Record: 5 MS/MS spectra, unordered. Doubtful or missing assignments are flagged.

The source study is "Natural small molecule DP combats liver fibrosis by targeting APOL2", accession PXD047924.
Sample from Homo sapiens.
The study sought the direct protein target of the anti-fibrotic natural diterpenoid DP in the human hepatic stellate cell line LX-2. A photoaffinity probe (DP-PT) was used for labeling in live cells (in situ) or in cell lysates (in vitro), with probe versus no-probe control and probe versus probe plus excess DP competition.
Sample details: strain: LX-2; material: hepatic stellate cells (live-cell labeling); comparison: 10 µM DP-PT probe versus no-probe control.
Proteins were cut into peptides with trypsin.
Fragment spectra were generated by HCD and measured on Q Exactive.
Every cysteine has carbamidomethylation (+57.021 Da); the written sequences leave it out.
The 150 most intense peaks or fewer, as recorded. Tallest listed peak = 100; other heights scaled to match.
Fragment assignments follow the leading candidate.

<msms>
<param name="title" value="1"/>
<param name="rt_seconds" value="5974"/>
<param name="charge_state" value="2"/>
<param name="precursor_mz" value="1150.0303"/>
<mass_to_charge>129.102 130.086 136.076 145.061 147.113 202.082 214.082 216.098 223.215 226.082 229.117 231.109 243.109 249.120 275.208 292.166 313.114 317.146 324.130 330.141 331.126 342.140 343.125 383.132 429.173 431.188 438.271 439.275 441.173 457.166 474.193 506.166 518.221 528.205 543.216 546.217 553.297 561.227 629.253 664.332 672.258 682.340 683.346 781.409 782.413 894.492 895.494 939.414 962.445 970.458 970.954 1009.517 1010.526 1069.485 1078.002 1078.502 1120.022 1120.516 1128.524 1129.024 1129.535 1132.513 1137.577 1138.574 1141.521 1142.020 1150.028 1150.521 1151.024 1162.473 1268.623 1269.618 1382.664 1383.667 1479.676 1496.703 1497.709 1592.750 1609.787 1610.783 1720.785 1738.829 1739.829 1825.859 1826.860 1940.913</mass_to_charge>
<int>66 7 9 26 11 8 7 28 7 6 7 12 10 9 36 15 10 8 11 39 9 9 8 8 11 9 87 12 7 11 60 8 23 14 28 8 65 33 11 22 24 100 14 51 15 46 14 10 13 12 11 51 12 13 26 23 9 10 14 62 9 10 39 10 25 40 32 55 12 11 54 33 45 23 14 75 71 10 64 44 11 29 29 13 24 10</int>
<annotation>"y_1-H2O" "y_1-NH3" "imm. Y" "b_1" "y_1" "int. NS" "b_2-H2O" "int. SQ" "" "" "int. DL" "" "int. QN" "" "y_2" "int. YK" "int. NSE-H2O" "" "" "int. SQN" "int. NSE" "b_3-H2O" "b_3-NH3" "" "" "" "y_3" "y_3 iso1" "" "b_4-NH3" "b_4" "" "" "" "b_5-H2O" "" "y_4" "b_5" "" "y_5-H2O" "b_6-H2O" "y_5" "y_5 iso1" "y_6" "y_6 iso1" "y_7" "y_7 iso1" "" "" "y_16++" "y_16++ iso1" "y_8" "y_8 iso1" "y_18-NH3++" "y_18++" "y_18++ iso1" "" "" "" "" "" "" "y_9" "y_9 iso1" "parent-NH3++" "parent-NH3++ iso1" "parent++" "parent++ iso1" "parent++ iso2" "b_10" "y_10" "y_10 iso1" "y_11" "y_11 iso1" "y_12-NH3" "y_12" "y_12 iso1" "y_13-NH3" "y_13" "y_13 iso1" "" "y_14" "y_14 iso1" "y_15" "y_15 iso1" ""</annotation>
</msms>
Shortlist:
1. (+43.01)-TSQNSELNNMQDLVEDYKK (fairly high, 85%)
2. none of these (very low, 15%)
Intensity explained: 85%
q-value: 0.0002
Observed mass: 2298.046 Da

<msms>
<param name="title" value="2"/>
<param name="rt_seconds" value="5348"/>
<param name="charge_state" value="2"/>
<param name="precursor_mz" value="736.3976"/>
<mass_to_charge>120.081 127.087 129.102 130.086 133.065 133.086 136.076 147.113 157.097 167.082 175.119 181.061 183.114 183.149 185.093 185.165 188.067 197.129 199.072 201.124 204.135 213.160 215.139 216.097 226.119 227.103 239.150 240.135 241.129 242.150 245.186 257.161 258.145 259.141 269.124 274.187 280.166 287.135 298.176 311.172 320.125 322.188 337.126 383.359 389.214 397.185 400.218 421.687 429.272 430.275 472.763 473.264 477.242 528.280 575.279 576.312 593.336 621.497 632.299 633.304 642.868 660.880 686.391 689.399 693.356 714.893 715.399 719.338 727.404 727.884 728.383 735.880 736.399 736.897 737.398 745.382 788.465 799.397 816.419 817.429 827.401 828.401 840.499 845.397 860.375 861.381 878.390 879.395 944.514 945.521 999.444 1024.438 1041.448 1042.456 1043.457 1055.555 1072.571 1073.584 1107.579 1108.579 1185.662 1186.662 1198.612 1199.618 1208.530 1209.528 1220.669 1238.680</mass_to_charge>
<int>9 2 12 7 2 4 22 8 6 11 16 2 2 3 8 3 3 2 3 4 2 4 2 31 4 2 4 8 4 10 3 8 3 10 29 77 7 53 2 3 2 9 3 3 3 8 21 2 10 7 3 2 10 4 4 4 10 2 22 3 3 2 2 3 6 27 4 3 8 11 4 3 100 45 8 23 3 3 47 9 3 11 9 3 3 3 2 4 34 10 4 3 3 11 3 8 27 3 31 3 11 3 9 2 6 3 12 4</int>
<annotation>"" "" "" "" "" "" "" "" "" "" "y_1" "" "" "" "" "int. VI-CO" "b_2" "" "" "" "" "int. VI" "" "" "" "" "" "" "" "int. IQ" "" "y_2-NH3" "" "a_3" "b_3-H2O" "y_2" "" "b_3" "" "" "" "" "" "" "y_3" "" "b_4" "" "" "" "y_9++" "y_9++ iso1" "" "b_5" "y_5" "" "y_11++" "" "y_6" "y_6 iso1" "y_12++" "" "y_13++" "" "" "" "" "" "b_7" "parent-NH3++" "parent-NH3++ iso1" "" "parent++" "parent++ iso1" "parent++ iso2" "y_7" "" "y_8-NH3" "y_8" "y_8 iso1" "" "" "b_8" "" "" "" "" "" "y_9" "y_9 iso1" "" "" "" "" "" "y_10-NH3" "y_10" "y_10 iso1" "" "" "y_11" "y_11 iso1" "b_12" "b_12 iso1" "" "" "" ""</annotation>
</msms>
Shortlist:
1. (+43.01)-GSVIQKALGGEDVR (medium, 80%)
2. none of these (very low, 20%)
Observed mass: 1470.781 Da

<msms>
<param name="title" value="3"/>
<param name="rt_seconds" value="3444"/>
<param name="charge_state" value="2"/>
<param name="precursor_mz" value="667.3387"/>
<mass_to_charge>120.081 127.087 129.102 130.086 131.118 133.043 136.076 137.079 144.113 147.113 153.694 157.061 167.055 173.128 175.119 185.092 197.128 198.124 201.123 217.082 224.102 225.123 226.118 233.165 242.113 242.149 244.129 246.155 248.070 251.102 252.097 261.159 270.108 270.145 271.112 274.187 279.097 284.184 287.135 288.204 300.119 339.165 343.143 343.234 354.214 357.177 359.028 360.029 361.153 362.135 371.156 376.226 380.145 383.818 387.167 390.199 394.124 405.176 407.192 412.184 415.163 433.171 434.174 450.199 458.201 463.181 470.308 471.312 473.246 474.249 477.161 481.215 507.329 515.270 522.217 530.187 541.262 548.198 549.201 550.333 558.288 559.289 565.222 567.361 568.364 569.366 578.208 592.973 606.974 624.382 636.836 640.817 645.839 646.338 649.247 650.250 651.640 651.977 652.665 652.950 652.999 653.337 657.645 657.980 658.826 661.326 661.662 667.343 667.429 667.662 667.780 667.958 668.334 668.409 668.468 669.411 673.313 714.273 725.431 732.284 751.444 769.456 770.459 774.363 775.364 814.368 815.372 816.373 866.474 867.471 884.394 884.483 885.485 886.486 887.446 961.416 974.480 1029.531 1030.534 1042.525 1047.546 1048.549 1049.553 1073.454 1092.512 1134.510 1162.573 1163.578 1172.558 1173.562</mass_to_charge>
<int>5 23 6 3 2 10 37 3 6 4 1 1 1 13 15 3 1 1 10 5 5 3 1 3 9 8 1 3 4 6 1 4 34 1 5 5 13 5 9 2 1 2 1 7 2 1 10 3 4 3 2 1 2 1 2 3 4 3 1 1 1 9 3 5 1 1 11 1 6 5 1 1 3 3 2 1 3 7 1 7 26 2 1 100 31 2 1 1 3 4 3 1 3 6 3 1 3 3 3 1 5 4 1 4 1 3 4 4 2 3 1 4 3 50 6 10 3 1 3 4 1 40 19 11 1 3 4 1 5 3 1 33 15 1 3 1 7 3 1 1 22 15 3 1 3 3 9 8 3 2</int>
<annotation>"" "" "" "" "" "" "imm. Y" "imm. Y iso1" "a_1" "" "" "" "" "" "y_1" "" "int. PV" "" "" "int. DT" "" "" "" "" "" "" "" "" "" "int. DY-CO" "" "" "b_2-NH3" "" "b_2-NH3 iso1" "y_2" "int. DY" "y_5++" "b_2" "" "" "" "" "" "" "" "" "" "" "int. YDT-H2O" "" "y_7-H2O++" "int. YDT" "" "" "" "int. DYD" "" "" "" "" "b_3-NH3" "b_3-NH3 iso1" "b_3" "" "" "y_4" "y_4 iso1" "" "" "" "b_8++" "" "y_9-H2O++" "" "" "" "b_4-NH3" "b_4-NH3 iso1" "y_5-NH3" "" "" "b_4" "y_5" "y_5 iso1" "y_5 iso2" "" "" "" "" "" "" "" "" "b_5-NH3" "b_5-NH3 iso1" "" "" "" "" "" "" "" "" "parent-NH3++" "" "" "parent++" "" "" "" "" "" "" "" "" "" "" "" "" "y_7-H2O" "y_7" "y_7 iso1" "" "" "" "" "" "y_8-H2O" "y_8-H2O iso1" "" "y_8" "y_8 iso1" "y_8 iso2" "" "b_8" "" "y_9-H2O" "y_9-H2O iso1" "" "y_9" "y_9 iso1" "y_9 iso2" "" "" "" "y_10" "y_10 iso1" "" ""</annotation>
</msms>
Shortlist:
1. (+43.01)-KDYDTTPPVVR (medium, 75%)
2. K(+43.01)DYDTTPPVVR (very low, 15%)
Localization is not certain.
Observed mass: 1332.663 Da

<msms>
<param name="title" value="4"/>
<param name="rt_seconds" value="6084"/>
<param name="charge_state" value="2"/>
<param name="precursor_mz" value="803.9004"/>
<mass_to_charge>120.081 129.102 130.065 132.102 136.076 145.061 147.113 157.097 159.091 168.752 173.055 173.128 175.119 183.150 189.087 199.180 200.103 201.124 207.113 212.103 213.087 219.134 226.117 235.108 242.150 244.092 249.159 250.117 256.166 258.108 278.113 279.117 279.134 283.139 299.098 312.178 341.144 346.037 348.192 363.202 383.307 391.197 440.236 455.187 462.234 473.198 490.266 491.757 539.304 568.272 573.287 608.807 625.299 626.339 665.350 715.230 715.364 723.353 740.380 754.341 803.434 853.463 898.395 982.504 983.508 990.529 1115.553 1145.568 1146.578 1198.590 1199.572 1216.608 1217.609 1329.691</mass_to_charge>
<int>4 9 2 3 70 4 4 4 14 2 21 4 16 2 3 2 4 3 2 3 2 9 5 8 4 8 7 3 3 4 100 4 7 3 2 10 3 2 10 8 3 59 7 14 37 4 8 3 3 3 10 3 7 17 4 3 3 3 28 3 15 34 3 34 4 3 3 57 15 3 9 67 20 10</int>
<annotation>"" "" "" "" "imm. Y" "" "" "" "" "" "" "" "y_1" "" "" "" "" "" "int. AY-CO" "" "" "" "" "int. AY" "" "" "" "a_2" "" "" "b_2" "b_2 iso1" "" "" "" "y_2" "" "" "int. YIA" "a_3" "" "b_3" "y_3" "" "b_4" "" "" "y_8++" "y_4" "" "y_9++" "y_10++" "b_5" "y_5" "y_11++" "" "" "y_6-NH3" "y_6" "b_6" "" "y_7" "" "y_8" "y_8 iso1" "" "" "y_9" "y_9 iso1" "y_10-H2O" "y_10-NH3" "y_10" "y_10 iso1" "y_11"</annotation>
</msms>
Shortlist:
1. (+43.01)-AYIAYELNSVQHR (fairly high, 90%)
Intensity explained: 76%
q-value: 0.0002
Observed mass: 1605.786 Da

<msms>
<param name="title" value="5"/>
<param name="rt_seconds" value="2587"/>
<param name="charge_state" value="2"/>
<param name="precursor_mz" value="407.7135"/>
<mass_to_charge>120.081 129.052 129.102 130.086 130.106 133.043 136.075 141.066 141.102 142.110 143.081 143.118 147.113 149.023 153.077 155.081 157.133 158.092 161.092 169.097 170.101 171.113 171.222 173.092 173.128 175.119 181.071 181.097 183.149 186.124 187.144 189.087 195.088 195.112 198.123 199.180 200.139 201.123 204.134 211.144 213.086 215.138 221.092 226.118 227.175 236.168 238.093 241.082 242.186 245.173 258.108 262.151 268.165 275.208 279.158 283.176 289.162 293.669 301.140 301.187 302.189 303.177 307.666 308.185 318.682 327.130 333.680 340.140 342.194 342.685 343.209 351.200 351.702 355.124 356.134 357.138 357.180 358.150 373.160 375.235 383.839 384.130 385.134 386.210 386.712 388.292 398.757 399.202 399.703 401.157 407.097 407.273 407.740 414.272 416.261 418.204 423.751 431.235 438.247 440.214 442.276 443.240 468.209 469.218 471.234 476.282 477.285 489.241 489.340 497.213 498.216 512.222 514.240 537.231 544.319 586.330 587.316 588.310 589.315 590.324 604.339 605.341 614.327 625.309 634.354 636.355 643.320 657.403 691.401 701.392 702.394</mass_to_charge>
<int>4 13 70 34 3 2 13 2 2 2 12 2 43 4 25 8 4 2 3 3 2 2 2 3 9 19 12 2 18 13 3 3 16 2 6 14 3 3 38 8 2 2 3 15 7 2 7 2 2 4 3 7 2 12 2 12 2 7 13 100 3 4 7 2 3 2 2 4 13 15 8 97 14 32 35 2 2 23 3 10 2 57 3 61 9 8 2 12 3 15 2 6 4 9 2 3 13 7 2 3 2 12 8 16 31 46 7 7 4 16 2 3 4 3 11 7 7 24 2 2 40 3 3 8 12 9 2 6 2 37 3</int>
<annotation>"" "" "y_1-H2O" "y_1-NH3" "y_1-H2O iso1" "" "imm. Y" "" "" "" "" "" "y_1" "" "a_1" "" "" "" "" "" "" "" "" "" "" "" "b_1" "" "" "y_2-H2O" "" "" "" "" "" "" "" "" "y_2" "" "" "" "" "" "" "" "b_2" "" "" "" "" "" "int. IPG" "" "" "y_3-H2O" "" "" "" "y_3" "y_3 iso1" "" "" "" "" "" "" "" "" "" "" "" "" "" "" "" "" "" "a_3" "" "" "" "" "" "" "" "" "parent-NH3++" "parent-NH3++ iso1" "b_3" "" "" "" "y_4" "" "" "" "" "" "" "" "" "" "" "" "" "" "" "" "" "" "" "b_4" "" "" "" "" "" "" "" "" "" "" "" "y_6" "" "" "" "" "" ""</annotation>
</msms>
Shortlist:
1. (+43.01)-HGYIPGK (fairly high, 90%)
Intensity explained: 29%
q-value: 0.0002
Observed mass: 813.412 Da